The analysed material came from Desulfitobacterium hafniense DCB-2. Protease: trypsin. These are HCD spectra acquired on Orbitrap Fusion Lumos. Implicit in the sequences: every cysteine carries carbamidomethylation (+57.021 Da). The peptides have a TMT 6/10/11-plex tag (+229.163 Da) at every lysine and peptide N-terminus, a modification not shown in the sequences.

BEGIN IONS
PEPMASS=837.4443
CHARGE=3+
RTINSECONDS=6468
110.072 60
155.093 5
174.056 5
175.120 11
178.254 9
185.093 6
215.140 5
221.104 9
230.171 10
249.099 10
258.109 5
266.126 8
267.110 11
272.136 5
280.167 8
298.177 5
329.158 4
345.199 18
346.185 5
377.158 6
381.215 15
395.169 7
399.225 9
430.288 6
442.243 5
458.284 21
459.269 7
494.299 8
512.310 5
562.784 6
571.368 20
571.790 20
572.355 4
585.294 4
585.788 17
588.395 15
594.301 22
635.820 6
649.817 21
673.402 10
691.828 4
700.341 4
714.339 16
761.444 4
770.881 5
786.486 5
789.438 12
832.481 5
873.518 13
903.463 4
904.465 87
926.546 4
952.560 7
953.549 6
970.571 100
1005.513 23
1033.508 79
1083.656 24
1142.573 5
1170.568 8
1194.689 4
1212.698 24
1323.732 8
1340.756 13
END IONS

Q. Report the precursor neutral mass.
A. First m/z − 1.00728, then × 3: 2509.311 Da.

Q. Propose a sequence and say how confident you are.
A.
- DLLW[+31.9898]DEHQELPSITILGNR (prob. 0.90)

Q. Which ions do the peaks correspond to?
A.
mz,ion
110.072,Imm-H
175.120,y1+
185.093,int PS
215.140,int IT
230.171,intact tag
249.099,int EH-H2O
258.109,int QE
266.126,int HQ
267.110,int EH
272.136,y2-NH3+
280.167,int LPS-H2O
298.177,int LPS
329.158,y3-NH3+
345.199,b1+
346.185,y3+
377.158,int EHQ-H2O
395.169,int EHQ
399.225,int PSIT
430.288,a2+
442.243,y4-NH3+
458.284,b2+
459.269,y4+
512.310,int PSITI
571.368,b3+
572.355,y5+
585.788,b7++
649.817,b8++
673.402,y6+
714.339,b9++
761.444,a4+
770.881,b10++
786.486,y7+
789.438,b4+
873.518,y8+
904.465,b5+
952.560,y9-H2O+
953.549,y9-NH3+
970.571,y9+
1005.513,a6+
1033.508,b6+
1083.656,y10+
1142.573,a7+
1170.568,b7+
1194.689,y11-H2O+
1212.698,y11+
1323.732,y12-NH3+
1340.756,y12+

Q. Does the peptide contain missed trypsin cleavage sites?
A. No missed sites.

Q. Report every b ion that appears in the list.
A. b1, b2, b3, b4, b5, b6, b7, b8, b9 and b10.

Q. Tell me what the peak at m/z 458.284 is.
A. m/z: 458.284 | Ion: b2+ | Description: the first 2 residues (DL), charge 1+